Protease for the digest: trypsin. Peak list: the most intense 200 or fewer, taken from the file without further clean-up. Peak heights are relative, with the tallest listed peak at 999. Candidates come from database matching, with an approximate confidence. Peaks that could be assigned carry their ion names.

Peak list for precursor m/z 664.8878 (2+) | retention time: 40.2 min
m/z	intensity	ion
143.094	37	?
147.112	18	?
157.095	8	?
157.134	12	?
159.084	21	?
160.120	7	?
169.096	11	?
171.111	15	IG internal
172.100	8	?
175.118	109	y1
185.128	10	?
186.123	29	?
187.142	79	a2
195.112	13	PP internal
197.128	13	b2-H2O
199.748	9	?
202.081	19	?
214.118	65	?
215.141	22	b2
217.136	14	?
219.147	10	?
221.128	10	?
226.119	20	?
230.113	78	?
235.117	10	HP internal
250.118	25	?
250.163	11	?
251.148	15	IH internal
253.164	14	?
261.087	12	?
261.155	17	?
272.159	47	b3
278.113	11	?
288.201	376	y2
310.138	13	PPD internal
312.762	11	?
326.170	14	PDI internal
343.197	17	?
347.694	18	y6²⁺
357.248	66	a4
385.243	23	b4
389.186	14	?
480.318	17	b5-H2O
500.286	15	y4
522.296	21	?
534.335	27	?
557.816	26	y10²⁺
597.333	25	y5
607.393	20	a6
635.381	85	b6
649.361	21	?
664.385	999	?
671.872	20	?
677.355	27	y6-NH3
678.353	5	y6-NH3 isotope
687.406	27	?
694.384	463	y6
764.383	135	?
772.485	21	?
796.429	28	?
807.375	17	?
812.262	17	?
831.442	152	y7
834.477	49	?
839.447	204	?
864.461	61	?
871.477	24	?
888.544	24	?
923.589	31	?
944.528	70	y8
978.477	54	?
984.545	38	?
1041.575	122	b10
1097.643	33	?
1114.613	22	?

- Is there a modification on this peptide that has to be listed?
  No, there is none to report.

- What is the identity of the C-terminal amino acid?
  R, arginine.

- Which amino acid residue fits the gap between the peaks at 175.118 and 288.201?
  Difference 113.083, in line with leucine or isoleucine (L/I) (residue mass 113.084).

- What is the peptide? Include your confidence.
  TIGIIHPPPDIR
How sure: very strong, 99%

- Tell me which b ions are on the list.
  b2, b3, b4, b6 and b10.

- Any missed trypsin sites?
  Missed cleavages: none.

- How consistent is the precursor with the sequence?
  The calculated value is m/z 664.8879, and the resulting error is -0.1 ppm.

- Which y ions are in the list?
  y1, y2, y4, y5, y6, y7, y8 and y10.